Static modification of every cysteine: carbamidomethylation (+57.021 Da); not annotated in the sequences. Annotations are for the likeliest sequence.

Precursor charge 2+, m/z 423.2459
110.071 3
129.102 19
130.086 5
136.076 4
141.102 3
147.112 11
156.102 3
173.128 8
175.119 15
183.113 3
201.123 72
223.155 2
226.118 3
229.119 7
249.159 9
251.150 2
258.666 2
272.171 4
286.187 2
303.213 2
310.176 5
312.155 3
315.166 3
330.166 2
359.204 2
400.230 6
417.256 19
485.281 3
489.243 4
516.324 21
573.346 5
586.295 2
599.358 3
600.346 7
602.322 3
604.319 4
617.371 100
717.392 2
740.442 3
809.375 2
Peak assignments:
175.12: y1 +R
303.21: y2 +K
417.26: y3 +N
516.32: y4 +V
258.67: y4(2+)
617.37: y5 +T
229.12: b2 +DI
330.17: b3 +T
286.19: y2-NH3
400.23: y3-NH3
599.36: y5-H2O
600.35: y5-NH3
312.16: b3-H2O
201.12: a2
315.17: internal TVN
Possible peptides:
  DITVNKR, 0.95
Calculated mass: 844.4767 Da; Share of listed intensity explained: 70%; Bonds covered: 5 of 6; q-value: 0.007; Observed mass: 844.477 Da; Residues the ladder does not order: D1-I2

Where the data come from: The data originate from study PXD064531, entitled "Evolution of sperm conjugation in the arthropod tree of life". Recorded for this sample: organism: Cuerna striata; material: spermatostyles (pooled from several males); extract: SDS-PAGE gel slice, in-gel tryptic digest; fraction: gel slice 3. The digesting enzyme was trypsin. MS instrument: Orbitrap Fusion Lumos.